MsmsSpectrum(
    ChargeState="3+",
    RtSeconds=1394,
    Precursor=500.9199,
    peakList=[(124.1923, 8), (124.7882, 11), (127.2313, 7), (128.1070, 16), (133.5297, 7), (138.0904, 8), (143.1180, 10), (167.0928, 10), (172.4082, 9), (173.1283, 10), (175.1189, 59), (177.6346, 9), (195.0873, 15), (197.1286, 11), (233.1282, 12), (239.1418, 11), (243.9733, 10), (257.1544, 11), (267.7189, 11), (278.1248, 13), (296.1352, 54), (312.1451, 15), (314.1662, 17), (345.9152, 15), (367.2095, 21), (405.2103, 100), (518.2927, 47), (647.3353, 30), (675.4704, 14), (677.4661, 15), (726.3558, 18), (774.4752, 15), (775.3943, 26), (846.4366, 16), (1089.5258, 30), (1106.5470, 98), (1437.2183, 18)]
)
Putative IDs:
1) VTGHPYAQEITER | 0.99
PTMs: none
Formula: C65H101N19O22
Calculated mass: 1499.7369 Da
Mass error: +0.7 ppm
Order not shown by the fragments: V1-H4, P5-Y6, T11-E12
Assigned peaks: 175.12 (y1); 405.21 (y3); 518.29 (y4); 647.34 (y5); 775.39 (y6); 846.44 (y7); 1106.55 (y9); 726.36 (b7); 1089.53 (y9-17); 173.13 (a2); 167.09 (int(GH-28)); 195.09 (int(GH)); 278.12 (int(TGH-18)); 296.14 (int(TGH))

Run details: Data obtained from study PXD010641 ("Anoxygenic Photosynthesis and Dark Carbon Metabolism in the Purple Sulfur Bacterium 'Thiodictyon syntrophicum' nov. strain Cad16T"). Sample source (organism): Candidatus Thiodictyon syntrophicum str. Cad16. Experimental condition: strain: Cad16T; genome: GCA_002813775.1; material: cells from in situ dialysis bag culture; medium: autotrophic Pfennig's medium II; setting: Lake Cadagno chemocline, in situ. Protease for the digest: trypsin. Tandem mass spectra were obtained on Q Exactive by means of HCD fragmentation.